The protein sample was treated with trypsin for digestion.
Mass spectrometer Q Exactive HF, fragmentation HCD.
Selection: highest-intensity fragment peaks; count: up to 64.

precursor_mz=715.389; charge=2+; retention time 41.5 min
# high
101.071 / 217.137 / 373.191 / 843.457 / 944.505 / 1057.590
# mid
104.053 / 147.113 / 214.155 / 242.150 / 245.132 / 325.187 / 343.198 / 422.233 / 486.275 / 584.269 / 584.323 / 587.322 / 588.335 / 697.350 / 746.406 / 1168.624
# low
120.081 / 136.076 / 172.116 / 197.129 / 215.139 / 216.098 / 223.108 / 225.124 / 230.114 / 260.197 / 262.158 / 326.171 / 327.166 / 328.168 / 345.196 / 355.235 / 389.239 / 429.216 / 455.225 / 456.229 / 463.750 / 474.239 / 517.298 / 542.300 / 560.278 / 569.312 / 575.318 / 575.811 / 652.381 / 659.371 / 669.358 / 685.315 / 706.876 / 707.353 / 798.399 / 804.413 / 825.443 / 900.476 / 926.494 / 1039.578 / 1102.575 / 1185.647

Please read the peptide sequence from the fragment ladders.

The precursor m/z of 715.389 at charge 2+ translates to a neutral mass of 1428.763 Da.

y ladder, starting at 19.018 for water plus a proton, read from the C-terminus:
y1 147.113: +128.095 = K
y2 260.197: +113.084 = L/I
y3 389.239: +129.042 = E
y4 517.298: +128.059 = Q
y5 588.335: +71.037 = A
y6 659.371: +71.036 = A
y7 746.406: +87.035 = S
y8 843.457: +97.051 = P
y9 944.505: +101.048 = T
y10 1057.590: +113.085 = L/I
y11 1185.647: +128.057 = Q
From the final y ion to the whole peptide (MH+): 244.12 = possibly F + P, or L/I + M (order not shown)

b series, reading in from the N-terminus, initial value a proton (1.007):
b2 245.132: +244.125 = possibly F + P, or L/I + M (order not shown)
b3 373.191: +128.059 = Q
b4 486.275: +113.084 = L/I
b5 587.322: +101.047 = T

That gives [244.125 Da]QLTPSAAQELK; these steps do not settle the rest. I and L are not distinguished.

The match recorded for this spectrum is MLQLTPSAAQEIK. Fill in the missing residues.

244.125: ML, 244.125 by calculation
Peptide mass: 1428.765 Da (calculated).

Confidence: near certain
Assigned peaks:
* 101.07 = immonium Q
* 104.05 = immonium M
* 147.11 = y_1
* 197.13 = internal LT-H2O
* 214.16 = internal LQ-CO
* 215.14 = internal LT
* 217.14 = a_2
* 230.11 = internal SAA
* 242.15 = internal LQ
* 245.13 = b_2
* 260.20 = y_2
* 325.19 = internal QLT-H2O
* 327.17 = internal PSAA
* 343.20 = internal QLT
* 345.20 = a_3
* 355.24 = internal LQL
* 373.19 = b_3
* 389.24 = y_3
* 422.23 = y_8²⁺
* 455.23 = internal PSAAQ
* 463.75 = y_9-H2O²⁺
* 486.28 = b_4
* 517.30 = y_4
* 569.31 = b_5-H2O
* 584.27 = internal PSAAQE
* 584.32 = y_11-H2O²⁺
* 587.32 = b_5
* 588.34 = y_5
* 659.37 = y_6
* 706.88 = prec-NH3²⁺
* 746.41 = y_7
* 825.44 = y_8-H2O
* 843.46 = y_8
* 926.49 = y_9-H2O
* 944.51 = y_9
* 1039.58 = y_10-H2O
* 1057.59 = y_10
* 1168.62 = y_11-NH3
* 1185.65 = y_11